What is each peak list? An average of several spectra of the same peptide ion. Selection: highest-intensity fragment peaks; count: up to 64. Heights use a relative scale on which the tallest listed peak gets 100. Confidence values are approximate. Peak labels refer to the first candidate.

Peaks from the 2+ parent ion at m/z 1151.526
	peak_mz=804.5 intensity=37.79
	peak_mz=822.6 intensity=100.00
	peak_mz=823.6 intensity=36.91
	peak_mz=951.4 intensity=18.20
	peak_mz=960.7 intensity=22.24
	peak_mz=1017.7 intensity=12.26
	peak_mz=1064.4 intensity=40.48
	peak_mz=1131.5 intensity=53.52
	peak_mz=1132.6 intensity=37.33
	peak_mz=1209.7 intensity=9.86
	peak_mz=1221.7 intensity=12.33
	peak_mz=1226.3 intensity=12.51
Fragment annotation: none made
Best match: no reliable match

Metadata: The origin of the sample is Arabidopsis thaliana. Fragmentation mode: CID. Fragment tolerance: 0.5 m/z.